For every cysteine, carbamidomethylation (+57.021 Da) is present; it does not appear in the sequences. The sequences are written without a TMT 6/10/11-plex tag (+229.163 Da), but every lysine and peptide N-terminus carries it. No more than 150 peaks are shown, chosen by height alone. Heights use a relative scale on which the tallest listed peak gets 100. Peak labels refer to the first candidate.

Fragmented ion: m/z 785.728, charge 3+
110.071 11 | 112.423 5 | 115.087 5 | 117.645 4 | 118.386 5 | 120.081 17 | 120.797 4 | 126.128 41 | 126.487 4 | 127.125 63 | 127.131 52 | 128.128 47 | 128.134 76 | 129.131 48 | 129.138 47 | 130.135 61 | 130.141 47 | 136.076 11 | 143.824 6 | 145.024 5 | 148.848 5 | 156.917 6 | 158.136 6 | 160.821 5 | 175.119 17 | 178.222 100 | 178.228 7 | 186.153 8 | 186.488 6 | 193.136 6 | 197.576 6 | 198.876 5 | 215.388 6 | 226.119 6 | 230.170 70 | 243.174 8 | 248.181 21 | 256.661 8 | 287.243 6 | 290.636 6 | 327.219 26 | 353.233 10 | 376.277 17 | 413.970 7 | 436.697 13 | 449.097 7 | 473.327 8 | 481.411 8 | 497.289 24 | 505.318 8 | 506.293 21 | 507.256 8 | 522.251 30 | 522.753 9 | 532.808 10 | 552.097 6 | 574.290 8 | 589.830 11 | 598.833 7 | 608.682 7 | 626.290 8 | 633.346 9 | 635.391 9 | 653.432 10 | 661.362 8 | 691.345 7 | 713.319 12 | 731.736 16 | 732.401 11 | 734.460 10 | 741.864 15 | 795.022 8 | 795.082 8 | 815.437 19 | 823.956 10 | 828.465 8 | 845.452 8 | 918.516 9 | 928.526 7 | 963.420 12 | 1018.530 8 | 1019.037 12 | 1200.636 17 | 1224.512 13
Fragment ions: y1 +R at 175.12; y6 at 661.36; y7 +A at 732.40; b2^2 +VR at 243.17; y8-CH4SO at 815.44; y9-CH4SO at 928.53; y12-CH4SO at 1200.64; b4-H3PO4 at 653.43; b4-H3PO4^2 at 327.22; b7-H3PO4^2 at 497.29; b8-H3PO4^2 at 532.81; b9-H3PO4^2 at 589.83; b10-H3PO4^2 at 633.35; intact tag at 230.17; tag reporter at 126.13; tag reporter at 127.13; tag reporter at 127.13; tag reporter at 128.13; tag reporter at 128.13; tag reporter at 129.13; tag reporter at 129.14; tag reporter at 130.14; tag reporter at 130.14
Shortlist:
1. VRVS[Phospho]PQDANSLM[Oxidation]ANGTLTR (confidence 99%)
Modified residues: phosphorylation on S4 and oxidation on M12
Formula: C91[13C]4H165N29[15N]O35PS
Theoretical neutral mass: 2354.1616 Da
Cleavages seen: 4 of 18
Stretches of unproven order: V1-R2, V3-M12, N14-T18

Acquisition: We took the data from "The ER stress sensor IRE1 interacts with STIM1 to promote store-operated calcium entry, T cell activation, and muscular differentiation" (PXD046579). The sample derives from Mus musculus. Lysis, trypsin digestion, TMT labelling, pooling, Fe-NTA phosphopeptide enrichment; nanoLC C18 180 min gradient on Orbitrap Fusion Lumos, DDA with HCD MS2 in Orbitrap. The sample: strain: mouse embryonic fibroblasts; material: cells; medium: 25 mM glucose medium; extract: Fe-NTA phosphopeptide enrichment; mixed genotypes: IRE1 knockout and IRE1 knockout with IRE1-HA re-expression. Digested with trypsin. The instrument in this experiment was Orbitrap Fusion Lumos; ions were fragmented by HCD.